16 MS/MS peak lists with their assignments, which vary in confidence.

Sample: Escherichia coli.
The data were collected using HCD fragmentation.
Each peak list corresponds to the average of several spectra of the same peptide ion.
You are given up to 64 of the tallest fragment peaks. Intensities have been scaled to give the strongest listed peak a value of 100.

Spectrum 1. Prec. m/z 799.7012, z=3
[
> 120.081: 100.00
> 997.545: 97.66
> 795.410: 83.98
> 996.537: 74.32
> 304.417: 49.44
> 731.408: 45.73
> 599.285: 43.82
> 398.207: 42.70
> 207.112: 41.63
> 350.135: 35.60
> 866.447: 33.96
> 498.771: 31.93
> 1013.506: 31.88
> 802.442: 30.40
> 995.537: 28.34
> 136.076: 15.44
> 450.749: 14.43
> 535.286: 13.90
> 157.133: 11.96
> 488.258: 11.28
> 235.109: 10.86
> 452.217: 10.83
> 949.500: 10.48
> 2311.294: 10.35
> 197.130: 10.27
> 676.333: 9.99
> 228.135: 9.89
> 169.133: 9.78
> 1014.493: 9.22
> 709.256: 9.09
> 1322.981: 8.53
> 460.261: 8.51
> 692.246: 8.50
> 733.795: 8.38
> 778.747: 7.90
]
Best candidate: SFDLNVANM[Oxidation]DNFFAPVFTM[Oxidation]GK, probability 90%
Mods: oxidation on M9 and oxidation on M19 | Share of listed intensity explained: 59%
Assignments:
120.081 → imm. F
169.133 → internal PV-CO
197.130 → internal PV
207.112 → a2
228.135 → internal LN
235.109 → b2
350.135 → b3
398.207 → y7 2+
452.217 → y4
535.286 → y5-CH4SO
599.285 → y5
676.333 → b6
731.408 → y7-CH4SO
795.410 → y7
802.442 → y8-CH4SO
866.447 → y8
1013.506 → y9
1014.493 → y9 iso1

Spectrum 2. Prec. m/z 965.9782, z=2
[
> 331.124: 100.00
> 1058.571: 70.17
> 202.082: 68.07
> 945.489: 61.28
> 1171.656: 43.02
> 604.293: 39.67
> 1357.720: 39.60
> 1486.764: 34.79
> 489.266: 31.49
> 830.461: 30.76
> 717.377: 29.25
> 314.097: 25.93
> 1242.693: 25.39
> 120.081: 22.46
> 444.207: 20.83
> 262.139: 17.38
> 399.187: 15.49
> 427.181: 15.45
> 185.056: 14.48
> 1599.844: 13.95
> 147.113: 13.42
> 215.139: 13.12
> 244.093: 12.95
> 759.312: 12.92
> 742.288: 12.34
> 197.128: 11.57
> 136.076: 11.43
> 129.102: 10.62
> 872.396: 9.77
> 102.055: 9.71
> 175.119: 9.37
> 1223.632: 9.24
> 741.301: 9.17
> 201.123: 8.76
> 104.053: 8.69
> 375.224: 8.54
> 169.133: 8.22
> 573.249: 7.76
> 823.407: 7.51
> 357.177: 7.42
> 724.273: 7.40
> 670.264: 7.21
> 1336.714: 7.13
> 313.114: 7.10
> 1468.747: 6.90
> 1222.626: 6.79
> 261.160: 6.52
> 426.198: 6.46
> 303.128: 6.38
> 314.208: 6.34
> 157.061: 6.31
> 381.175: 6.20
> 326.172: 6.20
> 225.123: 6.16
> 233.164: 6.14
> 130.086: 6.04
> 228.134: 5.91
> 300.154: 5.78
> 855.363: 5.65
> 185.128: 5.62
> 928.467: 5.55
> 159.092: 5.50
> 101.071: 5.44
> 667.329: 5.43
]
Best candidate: SN[Deamidated]ELEDALLDLLDNLDK, probability 99%
Mods: deamidation on N2 | Share of listed intensity explained: 54%
Assignments:
102.055 → imm. E
129.102 → y1-H2O
130.086 → y1-NH3
147.113 → y1
185.056 → b2-H2O
185.128 → internal AL
228.134 → internal NL
262.139 → y2
300.154 → internal DAL
314.097 → b3-H2O
375.224 → y3
427.181 → b4-H2O
489.266 → y4
604.293 → y5
717.377 → y6
742.288 → b7-H2O
830.461 → y7
928.467 → y8-NH3
945.489 → y8
1058.571 → y9
1171.656 → y10
1242.693 → y11
1357.720 → y12
1468.747 → y13-H2O
1486.764 → y13
1599.844 → y14

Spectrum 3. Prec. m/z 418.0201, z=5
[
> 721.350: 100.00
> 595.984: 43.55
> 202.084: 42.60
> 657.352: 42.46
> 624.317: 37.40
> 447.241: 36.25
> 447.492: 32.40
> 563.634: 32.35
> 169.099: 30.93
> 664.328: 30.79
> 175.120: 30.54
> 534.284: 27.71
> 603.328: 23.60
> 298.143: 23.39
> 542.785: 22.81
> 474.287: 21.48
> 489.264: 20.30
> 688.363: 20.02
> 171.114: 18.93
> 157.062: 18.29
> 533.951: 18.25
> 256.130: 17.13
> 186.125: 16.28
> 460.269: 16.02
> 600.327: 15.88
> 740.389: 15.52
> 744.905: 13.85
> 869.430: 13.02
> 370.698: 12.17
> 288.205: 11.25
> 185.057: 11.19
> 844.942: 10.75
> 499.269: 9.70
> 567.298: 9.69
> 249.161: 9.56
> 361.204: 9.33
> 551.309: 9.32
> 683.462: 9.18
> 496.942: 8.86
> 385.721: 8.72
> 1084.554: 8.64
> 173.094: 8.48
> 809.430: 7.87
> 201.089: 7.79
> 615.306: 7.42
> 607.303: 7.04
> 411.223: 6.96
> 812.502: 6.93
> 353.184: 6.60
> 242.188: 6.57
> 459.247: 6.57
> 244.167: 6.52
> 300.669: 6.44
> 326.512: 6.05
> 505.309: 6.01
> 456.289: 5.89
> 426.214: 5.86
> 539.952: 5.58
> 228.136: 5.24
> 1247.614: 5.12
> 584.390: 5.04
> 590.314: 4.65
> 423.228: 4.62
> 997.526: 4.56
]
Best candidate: SNVPAELKYSKEHEWLR, probability 99%
Mods: none | Share of listed intensity explained: 51%
Assignments:
169.099 → internal PA
173.094 → internal AE-CO
175.120 → y1
185.057 → b2-NH3
201.089 → internal AE
202.084 → b2
242.188 → internal LK
288.205 → y2
298.143 → internal PAE
370.698 → y5 2+
411.223 → internal PAEL
426.214 → y6-H2O 2+
459.247 → y10 3+
474.287 → y3
496.942 → y11 3+
499.269 → y7 2+
539.952 → y12 3+
542.785 → y8 2+
563.634 → y13 3+
595.984 → y14 3+
600.327 → b11-H2O 2+
603.328 → y4
615.306 → y9-H2O 2+
624.317 → y9 2+
688.363 → y10 2+
740.389 → y5
744.905 → y11 2+
809.430 → y12 2+
844.942 → y13 2+
869.430 → y6
997.526 → y7
1084.554 → y8
1247.614 → y9

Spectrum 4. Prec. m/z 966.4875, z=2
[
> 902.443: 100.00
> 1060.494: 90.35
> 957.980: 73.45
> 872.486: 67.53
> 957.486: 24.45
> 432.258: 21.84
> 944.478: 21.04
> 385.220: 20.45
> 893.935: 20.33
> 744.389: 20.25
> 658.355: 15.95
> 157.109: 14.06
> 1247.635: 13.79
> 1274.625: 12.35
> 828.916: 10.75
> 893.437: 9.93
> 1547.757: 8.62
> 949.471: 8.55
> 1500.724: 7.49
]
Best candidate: RVEAVMAGMDITPEREK, probability 90%
Mods: none | Share of listed intensity explained: 68%
Assignments:
385.220 → b3
432.258 → y3
658.355 → y5
828.916 → b15 2+
872.486 → y7
893.437 → b16 2+
893.935 → b16 2+ iso1
957.486 → prec-H2O 2+
957.980 → prec-NH3 2+
1060.494 → b10
1274.625 → b12
1500.724 → b14
1547.757 → y14

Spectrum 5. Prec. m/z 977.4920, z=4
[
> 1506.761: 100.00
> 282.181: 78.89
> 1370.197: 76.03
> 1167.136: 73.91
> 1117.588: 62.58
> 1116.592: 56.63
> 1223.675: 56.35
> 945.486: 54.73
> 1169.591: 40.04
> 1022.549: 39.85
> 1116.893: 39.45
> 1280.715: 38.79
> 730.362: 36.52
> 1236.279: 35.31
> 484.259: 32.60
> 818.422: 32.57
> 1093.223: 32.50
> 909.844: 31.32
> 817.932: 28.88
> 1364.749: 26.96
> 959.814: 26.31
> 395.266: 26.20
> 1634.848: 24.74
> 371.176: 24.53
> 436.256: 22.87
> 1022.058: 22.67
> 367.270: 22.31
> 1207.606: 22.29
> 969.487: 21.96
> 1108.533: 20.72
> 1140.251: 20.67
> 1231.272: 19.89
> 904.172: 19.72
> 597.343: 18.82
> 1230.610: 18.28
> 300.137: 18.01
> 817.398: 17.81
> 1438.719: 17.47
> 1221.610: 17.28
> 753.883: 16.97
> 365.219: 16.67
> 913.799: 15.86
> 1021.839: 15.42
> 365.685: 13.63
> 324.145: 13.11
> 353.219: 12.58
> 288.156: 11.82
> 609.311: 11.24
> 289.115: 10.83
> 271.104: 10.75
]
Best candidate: SLSNSAATLWHPEAHFDWVRPGIILYGASPSGQWR, probability 90%
Mods: none | Share of listed intensity explained: 33%
Assignments:
271.104 → internal SNS-H2O
288.156 → b3
289.115 → internal SNS
365.685 → y6 2+
730.362 → y6
817.398 → y7
913.799 → y24 3+
945.486 → y9
1022.058 → y18 2+
1022.549 → y18 2+ iso1
1108.533 → y10
1116.592 → y29 3+
1140.251 → b32 3+
1221.610 → y11
1230.610 → b22 2+
1236.279 → y33 3+
1370.197 → y24 2+
1438.719 → y25 2+

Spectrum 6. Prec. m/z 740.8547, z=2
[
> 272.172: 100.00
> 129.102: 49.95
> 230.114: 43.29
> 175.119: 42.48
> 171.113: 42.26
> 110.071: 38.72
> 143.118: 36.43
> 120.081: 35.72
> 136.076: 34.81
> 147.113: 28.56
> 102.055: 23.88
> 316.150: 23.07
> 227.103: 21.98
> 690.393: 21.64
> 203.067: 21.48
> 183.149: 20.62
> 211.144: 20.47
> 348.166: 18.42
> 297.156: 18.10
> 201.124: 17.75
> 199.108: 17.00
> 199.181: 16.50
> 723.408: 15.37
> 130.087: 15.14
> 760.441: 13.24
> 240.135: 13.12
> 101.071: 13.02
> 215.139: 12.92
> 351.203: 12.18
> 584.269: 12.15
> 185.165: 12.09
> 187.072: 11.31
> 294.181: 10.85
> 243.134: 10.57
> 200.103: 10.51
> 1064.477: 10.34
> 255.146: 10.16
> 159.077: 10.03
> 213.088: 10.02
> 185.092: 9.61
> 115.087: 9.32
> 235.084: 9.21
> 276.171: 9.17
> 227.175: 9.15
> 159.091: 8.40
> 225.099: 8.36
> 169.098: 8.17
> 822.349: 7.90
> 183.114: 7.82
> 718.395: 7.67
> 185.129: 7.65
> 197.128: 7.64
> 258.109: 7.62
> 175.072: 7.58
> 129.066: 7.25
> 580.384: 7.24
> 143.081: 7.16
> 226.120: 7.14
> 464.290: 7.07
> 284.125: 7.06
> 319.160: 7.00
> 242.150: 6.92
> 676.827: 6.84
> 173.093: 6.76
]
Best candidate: SDLVELCLAACESK, probability 60%; something unlisted, probability 40%
Assignments:
102.055 → imm. E
129.102 → y1-H2O
130.087 → y1-NH3
147.113 → y1
175.072 → a2
203.067 → b2
316.150 → b3

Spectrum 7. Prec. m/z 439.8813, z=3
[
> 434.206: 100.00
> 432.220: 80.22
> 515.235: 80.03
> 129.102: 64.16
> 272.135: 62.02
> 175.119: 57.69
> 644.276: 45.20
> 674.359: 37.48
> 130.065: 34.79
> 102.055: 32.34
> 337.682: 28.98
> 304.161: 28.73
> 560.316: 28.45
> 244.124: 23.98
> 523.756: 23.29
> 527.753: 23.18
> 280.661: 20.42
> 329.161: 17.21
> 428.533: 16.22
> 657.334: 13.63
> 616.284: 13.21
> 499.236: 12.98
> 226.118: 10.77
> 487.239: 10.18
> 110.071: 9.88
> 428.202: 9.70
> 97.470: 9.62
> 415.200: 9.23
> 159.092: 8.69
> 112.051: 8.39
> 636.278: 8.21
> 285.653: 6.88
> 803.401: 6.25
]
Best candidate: RN[Deamidated]GWENKQER, probability 99%
Mods: deamidation on N2 | Share of listed intensity explained: 75%
Assignments:
102.055 → imm. E
159.092 → imm. W
175.119 → y1
272.135 → b2
280.661 → y4 2+
304.161 → y2
329.161 → b3
337.682 → y5 2+
415.200 → y3-NH3
432.220 → y3
434.206 → prec-NH3 3+
487.239 → a4
515.235 → b4
523.756 → y8 2+
560.316 → y4
616.284 → a5
644.276 → b5
657.334 → y5-NH3
674.359 → y5
803.401 → y6

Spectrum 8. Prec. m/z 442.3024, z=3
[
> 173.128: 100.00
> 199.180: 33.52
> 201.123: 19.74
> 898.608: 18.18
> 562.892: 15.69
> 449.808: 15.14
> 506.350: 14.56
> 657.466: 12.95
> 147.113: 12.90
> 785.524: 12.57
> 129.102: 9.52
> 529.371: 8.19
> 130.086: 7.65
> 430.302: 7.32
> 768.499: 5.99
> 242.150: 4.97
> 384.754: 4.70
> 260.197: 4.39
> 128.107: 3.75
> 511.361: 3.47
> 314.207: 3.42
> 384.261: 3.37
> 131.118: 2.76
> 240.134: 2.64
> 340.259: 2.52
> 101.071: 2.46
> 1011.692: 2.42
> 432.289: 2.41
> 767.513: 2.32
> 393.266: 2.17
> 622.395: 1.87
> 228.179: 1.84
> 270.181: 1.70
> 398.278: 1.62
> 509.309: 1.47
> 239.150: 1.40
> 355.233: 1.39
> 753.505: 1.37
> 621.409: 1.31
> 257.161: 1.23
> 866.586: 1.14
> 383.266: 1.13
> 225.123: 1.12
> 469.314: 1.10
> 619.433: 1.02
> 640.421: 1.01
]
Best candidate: SLLLLQKVGLIK, probability 99%
Mods: none | Share of listed intensity explained: 82%
Assignments:
101.071 → imm. Q
129.102 → y1-H2O
130.086 → y1-NH3
147.113 → y1
173.128 → a2
201.123 → b2
242.150 → internal LQ
257.161 → internal QK
260.197 → y2
270.181 → internal VGL
314.207 → b3
340.259 → internal LLL
355.233 → internal LLQ
383.266 → internal VGLI
384.754 → y7-NH3 2+
393.266 → y7 2+
398.278 → internal KVGL
430.302 → y4
449.808 → y8 2+
469.314 → internal LQKV
506.350 → y9 2+
529.371 → y5
562.892 → y10 2+
619.433 → y11 2+
657.466 → y6
768.499 → y7-NH3
785.524 → y7
898.608 → y8
1011.692 → y9

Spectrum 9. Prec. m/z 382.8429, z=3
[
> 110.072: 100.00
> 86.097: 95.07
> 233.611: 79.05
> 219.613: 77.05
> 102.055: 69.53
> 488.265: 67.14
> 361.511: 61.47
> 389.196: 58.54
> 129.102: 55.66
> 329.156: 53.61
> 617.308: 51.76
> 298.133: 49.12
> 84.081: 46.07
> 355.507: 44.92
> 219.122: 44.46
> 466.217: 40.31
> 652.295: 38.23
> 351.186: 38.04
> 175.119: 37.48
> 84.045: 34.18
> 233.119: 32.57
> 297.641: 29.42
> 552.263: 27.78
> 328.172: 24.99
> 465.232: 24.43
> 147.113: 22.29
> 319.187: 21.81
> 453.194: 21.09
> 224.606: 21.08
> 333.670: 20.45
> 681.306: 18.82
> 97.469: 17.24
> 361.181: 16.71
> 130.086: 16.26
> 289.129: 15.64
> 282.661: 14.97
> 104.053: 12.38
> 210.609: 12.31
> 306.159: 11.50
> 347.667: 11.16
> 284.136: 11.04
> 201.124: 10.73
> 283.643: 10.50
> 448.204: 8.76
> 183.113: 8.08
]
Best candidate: RGN[Deamidated]HEVM[Oxidation]MR, probability 80%; RGN[Deamidated]HEVMM[Oxidation]R, probability 15%
The fragments leave the site open.
Assignments under the best match:
84.045 → imm. E-H2O
102.055 → imm. E
104.053 → imm. M
110.072 → imm. H
175.119 → y1
224.606 → b4-H2O 2+
233.611 → b4 2+
289.129 → y2-NH3
298.133 → b5 2+
306.159 → y2
329.156 → b3
347.667 → b6 2+
361.511 → prec-CH4SO 3+
389.196 → y3-CH4SO
448.204 → b4-H2O
453.194 → y3
466.217 → b4
488.265 → y4-CH4SO
552.263 → y4
617.308 → y5-CH4SO
681.306 → y5

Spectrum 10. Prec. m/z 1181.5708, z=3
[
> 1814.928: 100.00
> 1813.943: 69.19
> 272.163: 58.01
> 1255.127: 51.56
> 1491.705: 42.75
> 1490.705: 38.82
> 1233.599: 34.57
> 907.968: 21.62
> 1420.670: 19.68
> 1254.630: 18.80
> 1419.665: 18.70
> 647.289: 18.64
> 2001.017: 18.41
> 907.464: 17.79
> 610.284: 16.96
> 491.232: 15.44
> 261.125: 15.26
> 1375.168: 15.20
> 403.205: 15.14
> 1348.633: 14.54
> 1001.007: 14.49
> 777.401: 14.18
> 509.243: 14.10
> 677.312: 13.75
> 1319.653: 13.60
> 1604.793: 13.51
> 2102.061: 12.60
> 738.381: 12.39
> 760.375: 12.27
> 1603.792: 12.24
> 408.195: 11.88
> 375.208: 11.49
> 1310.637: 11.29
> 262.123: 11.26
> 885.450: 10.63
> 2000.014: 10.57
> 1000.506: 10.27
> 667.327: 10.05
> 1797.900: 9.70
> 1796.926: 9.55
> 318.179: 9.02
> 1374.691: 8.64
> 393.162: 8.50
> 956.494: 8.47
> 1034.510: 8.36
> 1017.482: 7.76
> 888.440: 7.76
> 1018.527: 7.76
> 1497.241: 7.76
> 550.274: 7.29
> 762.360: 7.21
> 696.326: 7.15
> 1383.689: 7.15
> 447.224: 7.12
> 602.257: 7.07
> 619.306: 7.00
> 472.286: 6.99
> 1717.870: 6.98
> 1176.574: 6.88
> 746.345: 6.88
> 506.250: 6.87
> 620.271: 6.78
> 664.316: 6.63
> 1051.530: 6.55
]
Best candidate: SALMFNLQ[Deamidated]EPYFTWPLIAADGGYAFKYENGK, probability 65%; SALMFN[Deamidated]LQEPYFTWPLIAADGGYAFKYENGK, probability 35%
The fragments leave the site open.
Assignments under the best match:
261.125 → internal PY
262.123 → internal FN
272.163 → b3
318.179 → y3
375.208 → a4
393.162 → internal MFN
403.205 → b4
408.195 → internal PYF
447.224 → y4
506.250 → internal LMFN
509.243 → internal PYFT
550.274 → b5
610.284 → y5
647.289 → b6-NH3
664.316 → b6
738.381 → y6
760.375 → b7-NH3
777.401 → b7
885.450 → y7
888.440 → b8-H2O
907.464 → y17 2+
907.968 → y17 2+ iso1
956.494 → y8
1000.506 → y18 2+
1001.007 → y18 2+ iso1
1017.482 → b9-H2O
1176.574 → y10
1233.599 → y11
1254.630 → y22 2+
1255.127 → y22 2+ iso1
1310.637 → y23-NH3 2+
1348.633 → y12
1375.168 → y24-NH3 2+
1383.689 → y24 2+
1419.665 → y13
1420.670 → y13 iso1
1490.705 → y14
1491.705 → y14 iso1
1497.241 → y26 2+
1603.792 → y15
1604.793 → b28-NH3 2+
1796.926 → y17-NH3
1797.900 → y17-NH3 iso1
1813.943 → y17
1814.928 → y17 iso1
2000.014 → y18
2001.017 → y18 iso1

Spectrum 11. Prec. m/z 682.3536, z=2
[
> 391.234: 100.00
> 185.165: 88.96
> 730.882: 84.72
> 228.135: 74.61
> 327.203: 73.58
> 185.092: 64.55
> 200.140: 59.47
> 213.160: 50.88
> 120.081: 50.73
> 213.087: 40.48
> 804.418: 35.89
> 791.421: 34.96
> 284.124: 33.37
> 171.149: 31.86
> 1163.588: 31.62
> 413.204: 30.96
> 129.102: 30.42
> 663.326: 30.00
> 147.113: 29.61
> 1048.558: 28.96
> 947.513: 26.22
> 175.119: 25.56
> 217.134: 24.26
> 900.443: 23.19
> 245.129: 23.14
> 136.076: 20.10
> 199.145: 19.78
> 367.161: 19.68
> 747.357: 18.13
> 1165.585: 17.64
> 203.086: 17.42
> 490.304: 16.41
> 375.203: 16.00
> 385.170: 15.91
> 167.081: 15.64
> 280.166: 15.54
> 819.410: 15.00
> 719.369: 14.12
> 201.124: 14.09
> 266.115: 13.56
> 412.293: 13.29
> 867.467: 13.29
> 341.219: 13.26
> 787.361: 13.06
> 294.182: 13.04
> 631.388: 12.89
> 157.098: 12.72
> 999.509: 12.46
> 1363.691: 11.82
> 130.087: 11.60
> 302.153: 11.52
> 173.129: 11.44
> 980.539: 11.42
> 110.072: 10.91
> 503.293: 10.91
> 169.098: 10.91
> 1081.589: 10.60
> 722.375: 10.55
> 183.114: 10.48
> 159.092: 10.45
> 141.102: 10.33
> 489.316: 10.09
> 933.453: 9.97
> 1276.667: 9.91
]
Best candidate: SIDTGVC[Carbamidomethyl]AASVRK, probability 90%
Mods: carbamidomethylation on C7 | Share of listed intensity explained: 17%
Assignments:
129.102 → y1-H2O
130.087 → y1-NH3
147.113 → y1
173.129 → a2
183.114 → b2-H2O
201.124 → b2
489.316 → y4
631.388 → y6
791.421 → y7
947.513 → y9
1048.558 → y10
1163.588 → y11
1276.667 → y12
1363.691 → prec

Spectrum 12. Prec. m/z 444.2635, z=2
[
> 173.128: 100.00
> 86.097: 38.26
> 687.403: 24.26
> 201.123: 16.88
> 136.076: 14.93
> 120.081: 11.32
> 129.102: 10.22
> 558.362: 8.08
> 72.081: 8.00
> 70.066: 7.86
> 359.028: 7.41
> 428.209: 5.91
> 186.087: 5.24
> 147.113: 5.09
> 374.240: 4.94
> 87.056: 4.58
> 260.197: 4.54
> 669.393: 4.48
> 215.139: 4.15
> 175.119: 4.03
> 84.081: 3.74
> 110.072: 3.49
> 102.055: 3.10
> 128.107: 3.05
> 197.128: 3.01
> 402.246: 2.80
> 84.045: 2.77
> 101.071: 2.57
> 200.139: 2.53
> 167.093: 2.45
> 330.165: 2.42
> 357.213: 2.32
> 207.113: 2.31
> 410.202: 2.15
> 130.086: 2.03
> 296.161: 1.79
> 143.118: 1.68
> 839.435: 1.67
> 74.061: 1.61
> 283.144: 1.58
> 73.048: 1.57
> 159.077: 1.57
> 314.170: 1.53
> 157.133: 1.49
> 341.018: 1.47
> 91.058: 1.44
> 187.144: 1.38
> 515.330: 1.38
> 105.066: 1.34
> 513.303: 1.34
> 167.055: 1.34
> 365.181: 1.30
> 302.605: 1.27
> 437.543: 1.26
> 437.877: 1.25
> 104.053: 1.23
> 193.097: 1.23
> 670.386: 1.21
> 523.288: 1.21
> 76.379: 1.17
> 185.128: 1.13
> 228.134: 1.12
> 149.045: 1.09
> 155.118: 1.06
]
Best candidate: SIEIANIK, probability 99%
Mods: none | Share of listed intensity explained: 70%
Assignments:
84.045 → imm. E-H2O
84.081 → imm. K-NH3
86.097 → imm. L/I
87.056 → imm. N
102.055 → imm. E
129.102 → y1-H2O
130.086 → y1-NH3
147.113 → y1
157.133 → internal IA-CO
173.128 → a2
185.128 → internal IA
186.087 → internal AN
200.139 → internal NI-CO
201.123 → b2
228.134 → internal NI
260.197 → y2
296.161 → internal EIA-H2O
314.170 → internal EIA
330.165 → b3
357.213 → y3-NH3
374.240 → y3
428.209 → internal EIAN
558.362 → y5
669.393 → y6-H2O
670.386 → y6-H2O iso1
687.403 → y6

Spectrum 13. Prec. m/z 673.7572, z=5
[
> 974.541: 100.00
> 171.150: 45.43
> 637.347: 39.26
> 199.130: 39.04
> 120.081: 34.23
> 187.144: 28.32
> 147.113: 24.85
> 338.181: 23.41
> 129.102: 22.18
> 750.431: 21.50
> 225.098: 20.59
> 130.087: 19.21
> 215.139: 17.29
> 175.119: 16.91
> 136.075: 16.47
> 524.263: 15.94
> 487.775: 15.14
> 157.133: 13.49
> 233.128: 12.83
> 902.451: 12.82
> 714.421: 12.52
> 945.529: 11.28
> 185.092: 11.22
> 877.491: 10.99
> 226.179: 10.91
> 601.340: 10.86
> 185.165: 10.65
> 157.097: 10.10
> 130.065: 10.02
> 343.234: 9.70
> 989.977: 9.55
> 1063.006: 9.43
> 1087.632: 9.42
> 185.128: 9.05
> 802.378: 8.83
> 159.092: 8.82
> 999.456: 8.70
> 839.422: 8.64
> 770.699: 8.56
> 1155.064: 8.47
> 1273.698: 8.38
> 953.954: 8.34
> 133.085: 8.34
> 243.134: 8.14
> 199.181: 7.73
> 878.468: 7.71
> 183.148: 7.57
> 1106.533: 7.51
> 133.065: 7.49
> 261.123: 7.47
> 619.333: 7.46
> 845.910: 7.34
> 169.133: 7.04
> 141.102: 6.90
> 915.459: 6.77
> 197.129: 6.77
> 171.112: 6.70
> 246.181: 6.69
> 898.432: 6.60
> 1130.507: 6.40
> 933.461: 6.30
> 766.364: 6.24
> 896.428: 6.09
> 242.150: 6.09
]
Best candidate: SHIWLLVNDDQRLEQMISQIDKLEDVVK, probability 90%
Mods: none | Share of listed intensity explained: 28%
Assignments:
129.102 → y1-H2O
130.087 → y1-NH3
147.113 → y1
159.092 → imm. W
225.098 → b2
246.181 → y2
338.181 → b3
524.263 → b4
619.333 → b5-H2O
637.347 → b5
750.431 → b6
839.422 → y21 3+
915.459 → b15-H2O 2+
945.529 → y8
989.977 → b16 2+
1273.698 → y11

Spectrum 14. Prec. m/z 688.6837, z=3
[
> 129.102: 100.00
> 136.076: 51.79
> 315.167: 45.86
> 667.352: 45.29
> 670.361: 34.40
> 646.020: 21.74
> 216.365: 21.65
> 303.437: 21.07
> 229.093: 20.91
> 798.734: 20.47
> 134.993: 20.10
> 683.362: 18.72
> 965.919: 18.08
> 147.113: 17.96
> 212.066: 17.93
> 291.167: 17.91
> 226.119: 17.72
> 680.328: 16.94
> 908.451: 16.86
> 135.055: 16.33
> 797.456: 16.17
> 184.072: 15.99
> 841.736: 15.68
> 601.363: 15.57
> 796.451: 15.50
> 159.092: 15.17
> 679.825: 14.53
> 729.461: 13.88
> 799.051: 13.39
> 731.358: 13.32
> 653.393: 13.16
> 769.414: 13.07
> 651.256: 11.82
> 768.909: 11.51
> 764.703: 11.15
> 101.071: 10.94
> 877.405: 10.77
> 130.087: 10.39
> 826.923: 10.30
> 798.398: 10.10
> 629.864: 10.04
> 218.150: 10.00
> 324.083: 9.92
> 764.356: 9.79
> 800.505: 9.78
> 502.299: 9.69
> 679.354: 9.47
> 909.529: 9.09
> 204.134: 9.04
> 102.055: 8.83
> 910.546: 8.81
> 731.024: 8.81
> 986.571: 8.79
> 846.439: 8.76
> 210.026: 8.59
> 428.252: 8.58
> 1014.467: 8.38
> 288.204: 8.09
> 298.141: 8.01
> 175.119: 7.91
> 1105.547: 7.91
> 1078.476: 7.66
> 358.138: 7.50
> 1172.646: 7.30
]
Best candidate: RM[Oxidation]AEM[Oxidation]IQADWAKVGVQAK, probability 99%
Mods: oxidation on M2 and oxidation on M5 | Share of listed intensity explained: 32%
Assignments:
101.071 → imm. Q
102.055 → imm. E
129.102 → y1-H2O
130.087 → y1-NH3
147.113 → y1
159.092 → imm. W
218.150 → y2
428.252 → y4-NH3
502.299 → y5
601.363 → y6
651.256 → b5
667.352 → prec-CH4SO 3+
729.461 → y7
764.356 → b6
800.505 → y8
986.571 → y9
1014.467 → b9-CH4SO
1078.476 → b9
1172.646 → y11

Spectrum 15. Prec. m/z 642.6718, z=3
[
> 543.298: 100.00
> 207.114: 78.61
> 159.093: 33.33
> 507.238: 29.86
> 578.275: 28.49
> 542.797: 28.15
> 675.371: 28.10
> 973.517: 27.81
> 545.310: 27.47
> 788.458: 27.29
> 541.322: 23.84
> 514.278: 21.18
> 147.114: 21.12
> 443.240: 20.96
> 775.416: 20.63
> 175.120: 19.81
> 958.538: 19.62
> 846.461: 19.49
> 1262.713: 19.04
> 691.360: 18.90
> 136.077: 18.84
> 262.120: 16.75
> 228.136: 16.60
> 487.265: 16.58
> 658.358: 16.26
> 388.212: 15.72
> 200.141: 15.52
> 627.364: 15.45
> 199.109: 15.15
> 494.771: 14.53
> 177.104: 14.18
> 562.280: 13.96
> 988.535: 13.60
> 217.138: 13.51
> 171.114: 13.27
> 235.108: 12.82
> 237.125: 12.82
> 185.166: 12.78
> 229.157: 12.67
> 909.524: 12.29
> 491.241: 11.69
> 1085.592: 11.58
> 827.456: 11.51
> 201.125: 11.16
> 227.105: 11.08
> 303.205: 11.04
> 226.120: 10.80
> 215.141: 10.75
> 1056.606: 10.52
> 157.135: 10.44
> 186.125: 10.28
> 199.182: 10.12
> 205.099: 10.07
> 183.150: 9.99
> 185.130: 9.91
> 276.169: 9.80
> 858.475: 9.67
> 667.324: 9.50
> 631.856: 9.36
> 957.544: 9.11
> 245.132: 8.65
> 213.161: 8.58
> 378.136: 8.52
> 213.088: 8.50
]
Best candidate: SFWDKPYTIIEKDGVK, probability 90%
Mods: none | Share of listed intensity explained: 25%
Assignments:
136.077 → imm. Y
147.114 → y1
159.093 → imm. W
207.114 → a2
229.157 → y2-NH3
235.108 → b2
303.205 → y3
631.856 → y11 2+
675.371 → y6
788.458 → y7
846.461 → y14 2+
1262.713 → y11

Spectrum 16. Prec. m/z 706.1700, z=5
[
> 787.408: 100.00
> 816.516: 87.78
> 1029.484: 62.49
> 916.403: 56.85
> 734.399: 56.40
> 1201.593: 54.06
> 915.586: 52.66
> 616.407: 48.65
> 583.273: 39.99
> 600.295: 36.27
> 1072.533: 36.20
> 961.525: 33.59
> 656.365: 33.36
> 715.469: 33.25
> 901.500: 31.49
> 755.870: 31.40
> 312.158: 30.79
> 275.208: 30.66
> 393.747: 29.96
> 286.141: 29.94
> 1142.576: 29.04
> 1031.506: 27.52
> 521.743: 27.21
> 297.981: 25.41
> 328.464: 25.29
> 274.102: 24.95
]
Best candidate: SGEINVVIPAAVFDGREVQPDQMINISGSLDKK, probability 60%; something unlisted, probability 40%
Assignments:
274.102 → b3
275.208 → y2
583.273 → b6-NH3
600.295 → b6
734.399 → y7
961.525 → y9